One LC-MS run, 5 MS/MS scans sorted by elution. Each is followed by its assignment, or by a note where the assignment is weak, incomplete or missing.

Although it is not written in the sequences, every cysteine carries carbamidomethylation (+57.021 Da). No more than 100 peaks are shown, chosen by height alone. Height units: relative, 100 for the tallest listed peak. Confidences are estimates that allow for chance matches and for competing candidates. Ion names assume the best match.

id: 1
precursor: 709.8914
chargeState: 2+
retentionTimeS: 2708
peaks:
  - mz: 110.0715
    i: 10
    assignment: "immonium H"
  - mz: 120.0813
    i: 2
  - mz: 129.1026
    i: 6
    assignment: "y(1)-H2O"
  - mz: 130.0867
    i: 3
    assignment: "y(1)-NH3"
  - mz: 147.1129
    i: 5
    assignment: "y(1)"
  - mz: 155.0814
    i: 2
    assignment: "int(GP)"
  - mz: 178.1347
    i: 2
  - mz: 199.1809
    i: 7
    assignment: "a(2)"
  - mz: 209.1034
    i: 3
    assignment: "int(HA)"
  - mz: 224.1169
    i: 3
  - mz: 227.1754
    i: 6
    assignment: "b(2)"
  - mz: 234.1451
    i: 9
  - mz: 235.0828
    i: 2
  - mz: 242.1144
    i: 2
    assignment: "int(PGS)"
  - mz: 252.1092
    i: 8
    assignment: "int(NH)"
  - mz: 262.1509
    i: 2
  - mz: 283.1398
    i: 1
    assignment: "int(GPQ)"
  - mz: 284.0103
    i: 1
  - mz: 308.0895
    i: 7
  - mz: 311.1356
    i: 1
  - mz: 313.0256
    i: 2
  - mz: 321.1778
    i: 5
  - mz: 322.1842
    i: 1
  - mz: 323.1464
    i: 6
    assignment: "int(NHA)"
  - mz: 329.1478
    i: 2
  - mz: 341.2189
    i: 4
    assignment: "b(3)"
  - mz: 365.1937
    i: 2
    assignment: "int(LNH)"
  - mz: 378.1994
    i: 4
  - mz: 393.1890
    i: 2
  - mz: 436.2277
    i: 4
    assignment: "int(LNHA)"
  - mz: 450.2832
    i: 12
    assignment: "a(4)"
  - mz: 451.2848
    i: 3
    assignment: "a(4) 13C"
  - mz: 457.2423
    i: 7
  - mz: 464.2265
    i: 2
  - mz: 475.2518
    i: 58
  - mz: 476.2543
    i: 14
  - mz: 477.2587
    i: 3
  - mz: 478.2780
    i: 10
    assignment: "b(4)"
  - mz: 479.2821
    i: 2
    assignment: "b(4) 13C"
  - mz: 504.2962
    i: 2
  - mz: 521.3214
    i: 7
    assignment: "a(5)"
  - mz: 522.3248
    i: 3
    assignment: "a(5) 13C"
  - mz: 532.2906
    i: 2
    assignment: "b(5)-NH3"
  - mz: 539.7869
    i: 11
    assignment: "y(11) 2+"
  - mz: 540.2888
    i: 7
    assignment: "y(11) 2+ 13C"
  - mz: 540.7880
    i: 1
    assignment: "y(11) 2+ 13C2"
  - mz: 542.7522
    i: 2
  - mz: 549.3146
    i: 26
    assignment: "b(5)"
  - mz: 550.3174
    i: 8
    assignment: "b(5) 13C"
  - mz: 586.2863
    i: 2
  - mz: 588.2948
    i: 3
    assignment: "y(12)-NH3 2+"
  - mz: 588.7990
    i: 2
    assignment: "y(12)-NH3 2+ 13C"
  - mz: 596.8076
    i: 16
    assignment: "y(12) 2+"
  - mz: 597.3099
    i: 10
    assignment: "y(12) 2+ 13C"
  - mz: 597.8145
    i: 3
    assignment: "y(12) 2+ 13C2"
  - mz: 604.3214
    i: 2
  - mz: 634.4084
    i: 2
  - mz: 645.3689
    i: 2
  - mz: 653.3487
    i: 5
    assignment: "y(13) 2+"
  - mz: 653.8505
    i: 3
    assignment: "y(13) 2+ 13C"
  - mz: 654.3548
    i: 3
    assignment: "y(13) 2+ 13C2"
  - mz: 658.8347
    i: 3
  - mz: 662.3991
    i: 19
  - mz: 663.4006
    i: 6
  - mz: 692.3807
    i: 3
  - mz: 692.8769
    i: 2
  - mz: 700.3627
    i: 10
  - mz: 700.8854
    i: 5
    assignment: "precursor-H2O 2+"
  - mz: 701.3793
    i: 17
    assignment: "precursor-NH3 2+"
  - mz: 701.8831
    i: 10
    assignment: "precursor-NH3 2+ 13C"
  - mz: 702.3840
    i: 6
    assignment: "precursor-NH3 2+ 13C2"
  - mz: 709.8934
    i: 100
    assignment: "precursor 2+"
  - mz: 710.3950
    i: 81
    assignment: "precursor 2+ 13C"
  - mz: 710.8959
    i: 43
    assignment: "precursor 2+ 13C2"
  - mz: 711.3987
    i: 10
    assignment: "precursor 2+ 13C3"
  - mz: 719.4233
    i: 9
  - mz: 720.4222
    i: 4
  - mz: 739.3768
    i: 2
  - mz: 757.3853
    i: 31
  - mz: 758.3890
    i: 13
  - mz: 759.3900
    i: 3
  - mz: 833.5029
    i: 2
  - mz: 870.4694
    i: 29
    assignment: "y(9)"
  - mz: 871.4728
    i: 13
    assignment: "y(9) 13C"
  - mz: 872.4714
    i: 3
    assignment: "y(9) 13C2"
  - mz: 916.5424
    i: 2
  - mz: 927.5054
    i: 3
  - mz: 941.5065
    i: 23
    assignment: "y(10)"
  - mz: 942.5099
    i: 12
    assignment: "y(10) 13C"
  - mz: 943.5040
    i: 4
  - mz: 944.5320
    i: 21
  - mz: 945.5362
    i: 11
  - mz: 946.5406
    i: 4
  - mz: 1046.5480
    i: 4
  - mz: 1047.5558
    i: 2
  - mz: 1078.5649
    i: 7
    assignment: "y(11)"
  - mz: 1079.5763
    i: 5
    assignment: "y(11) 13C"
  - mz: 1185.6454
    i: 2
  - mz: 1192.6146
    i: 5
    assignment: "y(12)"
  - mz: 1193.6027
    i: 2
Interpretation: LLNHAVGPQPGSTK
Est. probability: 20%
Not ruled out: LLNHAVGPQPGTSK, 15%
Observed mass: 1417.768 Da

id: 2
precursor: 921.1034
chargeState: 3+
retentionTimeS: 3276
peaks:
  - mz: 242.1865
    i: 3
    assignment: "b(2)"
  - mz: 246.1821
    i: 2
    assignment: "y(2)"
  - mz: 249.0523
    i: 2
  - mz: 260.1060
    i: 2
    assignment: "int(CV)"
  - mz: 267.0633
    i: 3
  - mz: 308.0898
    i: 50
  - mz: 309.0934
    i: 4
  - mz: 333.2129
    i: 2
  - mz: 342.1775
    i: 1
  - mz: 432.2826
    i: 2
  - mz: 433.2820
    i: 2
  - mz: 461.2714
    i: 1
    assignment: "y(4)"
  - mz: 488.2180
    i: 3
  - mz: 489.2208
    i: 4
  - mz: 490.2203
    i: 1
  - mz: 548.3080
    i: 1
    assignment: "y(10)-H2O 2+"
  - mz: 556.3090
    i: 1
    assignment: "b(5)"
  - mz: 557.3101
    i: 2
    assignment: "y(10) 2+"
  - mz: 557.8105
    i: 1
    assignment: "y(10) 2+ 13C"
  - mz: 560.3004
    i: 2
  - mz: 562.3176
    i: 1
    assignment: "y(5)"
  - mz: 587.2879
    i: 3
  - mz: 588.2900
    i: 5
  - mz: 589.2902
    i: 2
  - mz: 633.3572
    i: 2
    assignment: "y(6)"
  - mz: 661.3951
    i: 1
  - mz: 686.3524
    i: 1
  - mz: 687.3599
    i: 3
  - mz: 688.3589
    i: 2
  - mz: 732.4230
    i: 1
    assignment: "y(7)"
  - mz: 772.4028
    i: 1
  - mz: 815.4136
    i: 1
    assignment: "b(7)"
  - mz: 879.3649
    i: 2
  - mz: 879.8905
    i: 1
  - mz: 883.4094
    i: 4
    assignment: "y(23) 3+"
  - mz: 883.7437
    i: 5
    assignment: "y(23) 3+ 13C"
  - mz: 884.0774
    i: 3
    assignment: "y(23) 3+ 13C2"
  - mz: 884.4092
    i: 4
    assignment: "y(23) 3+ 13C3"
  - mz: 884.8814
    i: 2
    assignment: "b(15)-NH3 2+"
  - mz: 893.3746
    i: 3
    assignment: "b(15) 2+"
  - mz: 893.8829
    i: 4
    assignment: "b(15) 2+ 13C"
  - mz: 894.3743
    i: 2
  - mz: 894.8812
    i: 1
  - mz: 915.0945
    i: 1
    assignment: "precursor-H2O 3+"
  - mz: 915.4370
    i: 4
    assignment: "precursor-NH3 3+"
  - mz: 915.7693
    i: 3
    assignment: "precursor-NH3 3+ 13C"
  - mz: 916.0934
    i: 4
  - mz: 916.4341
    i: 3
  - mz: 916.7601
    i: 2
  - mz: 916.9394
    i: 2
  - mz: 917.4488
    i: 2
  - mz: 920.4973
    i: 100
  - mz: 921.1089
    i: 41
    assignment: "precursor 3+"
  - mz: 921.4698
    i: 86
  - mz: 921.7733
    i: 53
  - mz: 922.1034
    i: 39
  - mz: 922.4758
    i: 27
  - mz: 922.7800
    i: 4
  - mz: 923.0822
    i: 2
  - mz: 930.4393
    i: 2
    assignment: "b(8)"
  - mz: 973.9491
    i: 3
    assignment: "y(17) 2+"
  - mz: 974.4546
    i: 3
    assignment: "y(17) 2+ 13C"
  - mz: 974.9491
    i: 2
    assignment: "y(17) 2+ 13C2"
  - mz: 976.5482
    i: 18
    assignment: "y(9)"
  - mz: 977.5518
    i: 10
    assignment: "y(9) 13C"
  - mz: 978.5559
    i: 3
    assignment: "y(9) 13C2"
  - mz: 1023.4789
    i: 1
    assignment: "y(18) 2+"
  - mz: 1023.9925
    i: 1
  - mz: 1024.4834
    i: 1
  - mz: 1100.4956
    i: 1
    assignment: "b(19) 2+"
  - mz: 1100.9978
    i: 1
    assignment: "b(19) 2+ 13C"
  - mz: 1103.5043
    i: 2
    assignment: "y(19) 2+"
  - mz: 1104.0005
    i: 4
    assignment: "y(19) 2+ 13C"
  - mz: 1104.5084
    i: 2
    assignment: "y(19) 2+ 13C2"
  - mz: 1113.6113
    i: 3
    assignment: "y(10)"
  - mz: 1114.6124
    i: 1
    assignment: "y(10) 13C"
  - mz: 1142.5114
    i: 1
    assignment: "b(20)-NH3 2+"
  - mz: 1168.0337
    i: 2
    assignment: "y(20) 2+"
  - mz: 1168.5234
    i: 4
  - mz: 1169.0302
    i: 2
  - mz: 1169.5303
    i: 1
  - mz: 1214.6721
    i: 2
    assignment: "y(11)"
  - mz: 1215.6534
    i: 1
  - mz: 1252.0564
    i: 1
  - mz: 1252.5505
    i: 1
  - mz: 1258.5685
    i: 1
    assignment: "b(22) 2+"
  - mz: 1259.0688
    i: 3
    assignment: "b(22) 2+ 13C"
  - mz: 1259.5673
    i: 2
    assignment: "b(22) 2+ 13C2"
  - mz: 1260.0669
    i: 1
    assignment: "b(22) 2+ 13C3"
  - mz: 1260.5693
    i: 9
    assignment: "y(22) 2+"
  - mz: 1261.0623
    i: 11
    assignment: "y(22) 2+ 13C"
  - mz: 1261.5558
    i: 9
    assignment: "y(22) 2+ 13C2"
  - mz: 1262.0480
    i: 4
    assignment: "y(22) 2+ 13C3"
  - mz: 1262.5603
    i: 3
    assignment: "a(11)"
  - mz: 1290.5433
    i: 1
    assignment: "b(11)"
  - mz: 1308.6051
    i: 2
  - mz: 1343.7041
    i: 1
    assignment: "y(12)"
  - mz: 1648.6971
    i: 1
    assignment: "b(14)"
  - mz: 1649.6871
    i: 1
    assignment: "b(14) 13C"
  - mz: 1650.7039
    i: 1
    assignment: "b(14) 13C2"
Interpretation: IKGQECVDCEAQETHPFVATSQVK
Est. probability: 75%
Not ruled out: none
Observed mass: 2760.288 Da

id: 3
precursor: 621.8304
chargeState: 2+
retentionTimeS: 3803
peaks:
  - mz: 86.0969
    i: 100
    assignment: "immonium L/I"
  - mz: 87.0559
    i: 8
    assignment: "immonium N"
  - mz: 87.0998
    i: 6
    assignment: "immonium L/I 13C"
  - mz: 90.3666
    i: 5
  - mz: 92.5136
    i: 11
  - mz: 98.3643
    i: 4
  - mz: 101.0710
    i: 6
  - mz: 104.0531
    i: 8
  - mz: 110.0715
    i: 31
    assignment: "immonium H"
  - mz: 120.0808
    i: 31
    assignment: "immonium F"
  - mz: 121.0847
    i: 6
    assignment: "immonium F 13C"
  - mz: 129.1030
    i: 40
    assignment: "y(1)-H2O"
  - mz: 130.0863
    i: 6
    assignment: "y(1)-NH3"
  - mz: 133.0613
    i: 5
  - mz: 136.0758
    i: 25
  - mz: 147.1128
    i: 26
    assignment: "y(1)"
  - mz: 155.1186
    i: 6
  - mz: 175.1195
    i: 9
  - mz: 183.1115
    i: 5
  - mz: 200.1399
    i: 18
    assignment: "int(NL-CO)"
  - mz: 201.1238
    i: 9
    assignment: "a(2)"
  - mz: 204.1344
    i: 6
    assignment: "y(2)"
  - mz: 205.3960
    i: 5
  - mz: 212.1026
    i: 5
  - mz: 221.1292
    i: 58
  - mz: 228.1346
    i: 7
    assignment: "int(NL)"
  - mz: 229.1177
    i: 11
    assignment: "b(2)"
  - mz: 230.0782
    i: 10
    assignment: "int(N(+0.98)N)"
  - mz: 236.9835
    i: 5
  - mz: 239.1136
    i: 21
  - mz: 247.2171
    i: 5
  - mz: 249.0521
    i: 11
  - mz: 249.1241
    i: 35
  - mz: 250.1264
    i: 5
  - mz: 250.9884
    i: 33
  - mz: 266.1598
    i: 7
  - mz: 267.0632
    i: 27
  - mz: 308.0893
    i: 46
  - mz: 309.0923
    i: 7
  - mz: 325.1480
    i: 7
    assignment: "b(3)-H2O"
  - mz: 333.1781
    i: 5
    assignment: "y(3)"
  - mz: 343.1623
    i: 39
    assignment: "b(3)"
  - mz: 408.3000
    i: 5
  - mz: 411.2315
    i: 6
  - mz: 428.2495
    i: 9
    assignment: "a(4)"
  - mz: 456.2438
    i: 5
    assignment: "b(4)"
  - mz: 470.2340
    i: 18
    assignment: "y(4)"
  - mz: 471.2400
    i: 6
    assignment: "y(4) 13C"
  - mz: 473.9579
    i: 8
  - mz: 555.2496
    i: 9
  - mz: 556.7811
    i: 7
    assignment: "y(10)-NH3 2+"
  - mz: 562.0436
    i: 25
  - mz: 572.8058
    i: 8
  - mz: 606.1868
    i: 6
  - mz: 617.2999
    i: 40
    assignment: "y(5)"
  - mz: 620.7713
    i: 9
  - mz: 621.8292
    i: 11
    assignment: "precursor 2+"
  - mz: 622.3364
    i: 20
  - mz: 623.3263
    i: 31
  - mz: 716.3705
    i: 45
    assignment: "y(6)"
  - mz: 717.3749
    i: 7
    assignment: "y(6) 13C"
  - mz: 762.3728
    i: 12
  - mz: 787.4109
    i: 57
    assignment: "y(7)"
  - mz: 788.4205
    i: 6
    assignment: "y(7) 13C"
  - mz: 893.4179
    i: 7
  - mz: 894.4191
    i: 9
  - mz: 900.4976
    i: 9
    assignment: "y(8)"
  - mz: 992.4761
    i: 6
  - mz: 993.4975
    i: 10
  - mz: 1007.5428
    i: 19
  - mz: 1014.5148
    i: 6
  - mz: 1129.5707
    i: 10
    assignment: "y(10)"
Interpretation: LN(+0.98)NLAVFHEGK
Est. probability: 80%
Not ruled out: LNN(+0.98)LAVFHEGK, 15%
Observed mass: 1241.646 Da

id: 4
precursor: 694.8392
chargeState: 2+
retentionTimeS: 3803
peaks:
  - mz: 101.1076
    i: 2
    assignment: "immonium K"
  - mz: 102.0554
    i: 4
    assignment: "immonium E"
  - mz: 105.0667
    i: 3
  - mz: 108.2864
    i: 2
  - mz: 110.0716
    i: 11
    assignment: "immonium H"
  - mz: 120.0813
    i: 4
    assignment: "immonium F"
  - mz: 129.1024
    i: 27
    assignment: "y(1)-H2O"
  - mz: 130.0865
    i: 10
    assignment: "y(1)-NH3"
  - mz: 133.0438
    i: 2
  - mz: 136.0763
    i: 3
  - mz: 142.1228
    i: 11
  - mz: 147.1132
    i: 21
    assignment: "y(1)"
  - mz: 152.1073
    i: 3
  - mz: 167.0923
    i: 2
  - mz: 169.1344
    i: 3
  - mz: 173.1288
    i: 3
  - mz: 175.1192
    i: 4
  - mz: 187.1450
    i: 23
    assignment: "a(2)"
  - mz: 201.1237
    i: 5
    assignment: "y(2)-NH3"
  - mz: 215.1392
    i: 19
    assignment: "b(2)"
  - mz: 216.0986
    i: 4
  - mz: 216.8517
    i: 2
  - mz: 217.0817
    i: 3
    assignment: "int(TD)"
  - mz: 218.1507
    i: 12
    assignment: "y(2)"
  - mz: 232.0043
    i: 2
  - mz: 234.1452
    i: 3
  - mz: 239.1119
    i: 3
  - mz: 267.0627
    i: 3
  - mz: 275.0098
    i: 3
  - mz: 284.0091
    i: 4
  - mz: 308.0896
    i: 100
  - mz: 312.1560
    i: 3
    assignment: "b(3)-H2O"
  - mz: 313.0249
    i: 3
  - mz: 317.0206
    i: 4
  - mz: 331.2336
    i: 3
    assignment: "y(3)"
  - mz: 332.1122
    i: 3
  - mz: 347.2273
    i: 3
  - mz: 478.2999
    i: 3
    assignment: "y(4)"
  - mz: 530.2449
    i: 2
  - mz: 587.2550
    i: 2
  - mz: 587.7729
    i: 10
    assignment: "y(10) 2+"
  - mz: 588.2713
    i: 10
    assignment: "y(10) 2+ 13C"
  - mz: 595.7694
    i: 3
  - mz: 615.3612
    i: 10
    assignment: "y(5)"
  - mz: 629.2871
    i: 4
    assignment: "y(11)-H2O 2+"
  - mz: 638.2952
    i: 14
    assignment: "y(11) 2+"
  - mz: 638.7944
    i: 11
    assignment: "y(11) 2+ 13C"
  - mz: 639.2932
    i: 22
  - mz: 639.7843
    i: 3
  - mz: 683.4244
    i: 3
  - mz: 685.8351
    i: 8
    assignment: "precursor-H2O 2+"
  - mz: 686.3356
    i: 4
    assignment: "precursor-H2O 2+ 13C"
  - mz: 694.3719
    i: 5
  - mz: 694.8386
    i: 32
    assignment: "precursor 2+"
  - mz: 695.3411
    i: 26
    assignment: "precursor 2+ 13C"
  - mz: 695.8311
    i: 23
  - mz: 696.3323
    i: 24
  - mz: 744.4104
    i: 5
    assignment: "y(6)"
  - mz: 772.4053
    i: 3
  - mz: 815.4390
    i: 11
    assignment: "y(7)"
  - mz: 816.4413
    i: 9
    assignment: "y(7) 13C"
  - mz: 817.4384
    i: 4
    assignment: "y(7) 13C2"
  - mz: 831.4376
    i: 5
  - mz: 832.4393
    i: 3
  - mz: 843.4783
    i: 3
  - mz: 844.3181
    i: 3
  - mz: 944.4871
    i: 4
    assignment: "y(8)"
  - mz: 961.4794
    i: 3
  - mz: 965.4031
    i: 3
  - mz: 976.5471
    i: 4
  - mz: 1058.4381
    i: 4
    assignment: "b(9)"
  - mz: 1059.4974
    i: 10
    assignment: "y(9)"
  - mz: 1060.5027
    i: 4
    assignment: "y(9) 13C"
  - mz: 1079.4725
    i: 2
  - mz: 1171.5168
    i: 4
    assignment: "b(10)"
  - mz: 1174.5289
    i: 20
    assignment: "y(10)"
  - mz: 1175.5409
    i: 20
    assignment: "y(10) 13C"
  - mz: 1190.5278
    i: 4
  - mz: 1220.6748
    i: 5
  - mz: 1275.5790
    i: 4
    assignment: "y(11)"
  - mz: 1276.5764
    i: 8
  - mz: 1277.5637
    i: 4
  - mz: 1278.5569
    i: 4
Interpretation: LTDDEAEHFLAK
Est. probability: 75%
Not ruled out: none
Observed mass: 1387.664 Da

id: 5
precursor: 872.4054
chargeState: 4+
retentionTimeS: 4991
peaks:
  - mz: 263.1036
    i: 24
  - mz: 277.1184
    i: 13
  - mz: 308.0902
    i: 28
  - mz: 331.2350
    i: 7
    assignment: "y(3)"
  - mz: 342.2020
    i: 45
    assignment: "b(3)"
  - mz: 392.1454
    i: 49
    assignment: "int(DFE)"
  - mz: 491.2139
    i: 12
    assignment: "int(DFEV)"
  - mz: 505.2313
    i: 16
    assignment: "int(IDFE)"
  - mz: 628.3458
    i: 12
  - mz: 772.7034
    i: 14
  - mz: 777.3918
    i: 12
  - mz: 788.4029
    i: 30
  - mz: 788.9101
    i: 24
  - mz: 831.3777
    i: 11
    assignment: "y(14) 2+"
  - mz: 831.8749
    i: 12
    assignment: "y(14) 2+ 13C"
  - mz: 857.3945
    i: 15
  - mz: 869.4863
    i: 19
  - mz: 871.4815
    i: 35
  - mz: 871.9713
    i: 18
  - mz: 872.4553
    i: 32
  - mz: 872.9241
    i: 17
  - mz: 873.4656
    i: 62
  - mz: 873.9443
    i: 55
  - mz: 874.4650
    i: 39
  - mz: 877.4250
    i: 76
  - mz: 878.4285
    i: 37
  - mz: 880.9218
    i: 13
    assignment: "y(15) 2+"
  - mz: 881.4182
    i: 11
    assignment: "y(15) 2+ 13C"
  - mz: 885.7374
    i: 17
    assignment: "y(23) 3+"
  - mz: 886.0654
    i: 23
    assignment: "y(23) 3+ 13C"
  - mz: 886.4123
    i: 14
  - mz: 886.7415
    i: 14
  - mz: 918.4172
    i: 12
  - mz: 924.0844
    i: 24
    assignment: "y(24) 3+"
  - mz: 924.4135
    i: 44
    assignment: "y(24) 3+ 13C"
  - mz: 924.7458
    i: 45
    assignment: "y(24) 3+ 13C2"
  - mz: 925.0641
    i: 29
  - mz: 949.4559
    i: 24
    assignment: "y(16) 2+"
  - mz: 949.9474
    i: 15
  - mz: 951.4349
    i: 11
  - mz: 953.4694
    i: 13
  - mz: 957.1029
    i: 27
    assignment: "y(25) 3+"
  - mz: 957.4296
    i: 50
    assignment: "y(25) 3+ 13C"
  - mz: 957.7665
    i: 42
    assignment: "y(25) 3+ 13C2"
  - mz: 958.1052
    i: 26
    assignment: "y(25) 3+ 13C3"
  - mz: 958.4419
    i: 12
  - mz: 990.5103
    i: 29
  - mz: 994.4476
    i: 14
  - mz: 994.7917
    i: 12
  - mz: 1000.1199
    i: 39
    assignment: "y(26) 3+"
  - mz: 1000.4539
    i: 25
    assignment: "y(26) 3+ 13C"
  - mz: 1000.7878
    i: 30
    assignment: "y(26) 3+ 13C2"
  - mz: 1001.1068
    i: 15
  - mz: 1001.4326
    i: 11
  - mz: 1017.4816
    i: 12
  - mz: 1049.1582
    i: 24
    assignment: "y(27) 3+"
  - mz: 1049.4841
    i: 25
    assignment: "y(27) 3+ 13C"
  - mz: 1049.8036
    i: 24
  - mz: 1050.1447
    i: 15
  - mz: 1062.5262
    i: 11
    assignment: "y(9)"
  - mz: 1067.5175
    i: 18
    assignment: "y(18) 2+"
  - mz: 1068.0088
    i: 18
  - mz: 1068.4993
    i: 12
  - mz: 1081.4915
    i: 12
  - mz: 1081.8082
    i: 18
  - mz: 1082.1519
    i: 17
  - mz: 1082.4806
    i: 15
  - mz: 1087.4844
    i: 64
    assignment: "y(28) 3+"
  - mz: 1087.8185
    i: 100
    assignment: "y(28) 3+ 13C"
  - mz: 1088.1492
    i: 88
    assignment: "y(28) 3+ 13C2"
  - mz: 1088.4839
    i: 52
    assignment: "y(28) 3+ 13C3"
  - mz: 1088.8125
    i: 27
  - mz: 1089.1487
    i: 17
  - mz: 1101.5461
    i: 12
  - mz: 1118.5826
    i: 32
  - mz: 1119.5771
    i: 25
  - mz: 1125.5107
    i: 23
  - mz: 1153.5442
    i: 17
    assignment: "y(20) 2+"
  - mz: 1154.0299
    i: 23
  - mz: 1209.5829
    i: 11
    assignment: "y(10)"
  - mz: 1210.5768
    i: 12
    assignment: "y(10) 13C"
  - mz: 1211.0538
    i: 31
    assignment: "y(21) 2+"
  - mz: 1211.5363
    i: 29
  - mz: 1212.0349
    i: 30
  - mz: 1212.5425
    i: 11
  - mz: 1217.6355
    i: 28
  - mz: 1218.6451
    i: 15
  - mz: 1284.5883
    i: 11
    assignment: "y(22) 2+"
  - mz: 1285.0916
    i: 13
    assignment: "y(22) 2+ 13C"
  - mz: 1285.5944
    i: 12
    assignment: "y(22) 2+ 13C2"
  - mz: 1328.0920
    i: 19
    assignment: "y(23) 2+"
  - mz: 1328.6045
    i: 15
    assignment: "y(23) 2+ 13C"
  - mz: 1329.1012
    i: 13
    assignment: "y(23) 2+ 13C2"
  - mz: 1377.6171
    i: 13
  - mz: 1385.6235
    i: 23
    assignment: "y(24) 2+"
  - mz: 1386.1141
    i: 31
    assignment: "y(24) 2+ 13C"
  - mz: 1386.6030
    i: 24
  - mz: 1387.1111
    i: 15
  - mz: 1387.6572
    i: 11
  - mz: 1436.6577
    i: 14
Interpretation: IIDFEVDSFN(+0.98)GDHVHVGEHEFNYHSTEALK
Est. probability: 85%
Not ruled out: none
Observed mass: 3485.592 Da

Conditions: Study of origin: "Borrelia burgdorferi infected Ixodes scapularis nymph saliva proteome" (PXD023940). Recorded for this sample: organism: Ixodes scapularis; material: saliva. Proteins were digested with trypsin. Mass spectrometer used: Q Exactive.